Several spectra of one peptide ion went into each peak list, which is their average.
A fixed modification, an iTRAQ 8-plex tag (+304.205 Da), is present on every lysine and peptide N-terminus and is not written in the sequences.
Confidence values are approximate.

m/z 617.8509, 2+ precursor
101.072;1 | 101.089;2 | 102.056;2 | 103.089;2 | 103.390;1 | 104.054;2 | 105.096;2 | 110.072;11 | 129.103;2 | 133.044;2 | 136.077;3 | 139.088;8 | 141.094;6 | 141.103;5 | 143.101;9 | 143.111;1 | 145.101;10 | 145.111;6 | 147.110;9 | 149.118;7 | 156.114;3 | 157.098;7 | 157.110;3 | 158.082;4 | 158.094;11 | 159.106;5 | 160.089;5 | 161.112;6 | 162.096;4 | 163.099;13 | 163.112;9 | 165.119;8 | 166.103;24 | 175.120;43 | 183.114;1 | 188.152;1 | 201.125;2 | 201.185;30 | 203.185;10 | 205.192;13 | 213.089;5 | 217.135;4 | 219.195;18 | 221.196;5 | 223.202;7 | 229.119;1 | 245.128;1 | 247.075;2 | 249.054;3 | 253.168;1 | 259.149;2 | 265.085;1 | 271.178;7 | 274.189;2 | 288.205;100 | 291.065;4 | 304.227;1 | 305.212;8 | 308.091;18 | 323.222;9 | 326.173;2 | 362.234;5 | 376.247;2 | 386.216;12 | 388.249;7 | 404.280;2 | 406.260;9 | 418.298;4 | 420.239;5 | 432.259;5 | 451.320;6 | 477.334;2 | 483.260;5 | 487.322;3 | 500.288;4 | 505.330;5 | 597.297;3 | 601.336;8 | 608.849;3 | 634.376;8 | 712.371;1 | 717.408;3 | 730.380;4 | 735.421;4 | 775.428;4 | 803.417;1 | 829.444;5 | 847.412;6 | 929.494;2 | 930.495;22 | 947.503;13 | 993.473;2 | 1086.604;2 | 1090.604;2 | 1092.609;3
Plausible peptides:
1) TVETPDLR (99%)
PTMs: only the fixed ones
Chemical formula: C46[13C]7H91N14[15N]O18
Monoisotopic mass: 1233.6872 Da
Explained intensity: 38%
Bonds covered: 6 of 7
Source protein: UPF0194 membrane protein YbhG (ybhG, P75777)
Explained peaks: {"175.120": "y1", "288.205": "y2", "500.288": "y4", "601.336": "y5", "730.380": "y6", "829.444": "y7", "406.260": "b1", "505.330": "b2", "634.376": "b3", "735.421": "b4", "947.503": "b6", "157.110": "y1-H2O", "158.094": "y1-NH3", "271.178": "y2-NH3", "483.260": "y4-NH3", "712.371": "y6-H2O", "487.322": "b2-H2O", "717.408": "b4-H2O", "929.494": "b6-H2O", "477.334": "a2", "608.849": "precursor-H2O 2+", "326.173": "int PDL", "102.056": "immonium E", "305.212": "cleaved tag"}

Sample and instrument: Species: Escherichia coli. How were the ions fragmented? By HCD.